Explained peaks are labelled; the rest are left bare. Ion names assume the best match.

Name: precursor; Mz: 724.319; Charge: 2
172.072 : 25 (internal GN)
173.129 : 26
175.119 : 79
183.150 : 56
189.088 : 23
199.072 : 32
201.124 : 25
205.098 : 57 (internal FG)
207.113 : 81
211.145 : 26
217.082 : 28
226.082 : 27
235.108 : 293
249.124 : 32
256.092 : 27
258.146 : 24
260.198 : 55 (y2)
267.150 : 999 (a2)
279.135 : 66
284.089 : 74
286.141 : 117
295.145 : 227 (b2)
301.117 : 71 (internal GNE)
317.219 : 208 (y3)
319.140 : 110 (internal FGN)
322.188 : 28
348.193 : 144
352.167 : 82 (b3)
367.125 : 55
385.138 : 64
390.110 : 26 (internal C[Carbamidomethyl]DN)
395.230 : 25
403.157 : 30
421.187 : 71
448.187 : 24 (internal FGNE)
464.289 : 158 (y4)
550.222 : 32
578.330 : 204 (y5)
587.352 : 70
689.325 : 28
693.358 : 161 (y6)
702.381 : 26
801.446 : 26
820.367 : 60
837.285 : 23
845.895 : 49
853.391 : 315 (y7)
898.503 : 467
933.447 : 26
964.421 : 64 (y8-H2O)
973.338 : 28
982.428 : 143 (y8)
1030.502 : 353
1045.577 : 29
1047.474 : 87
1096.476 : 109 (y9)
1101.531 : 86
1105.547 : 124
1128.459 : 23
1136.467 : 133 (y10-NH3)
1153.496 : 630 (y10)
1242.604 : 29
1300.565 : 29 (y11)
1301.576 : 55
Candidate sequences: {"FFGNEC[Carbamidomethyl]DNFGLK": "very high"}
Modified residues: carbamidomethylation on C6
Bonds covered: 10 of 11
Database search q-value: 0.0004
Neutral mass: 1446.623 Da

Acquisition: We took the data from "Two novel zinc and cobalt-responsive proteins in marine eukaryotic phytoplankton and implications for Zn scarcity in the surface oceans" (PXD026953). Digestion was done with trypsin. The spectra were recorded on Q Exactive.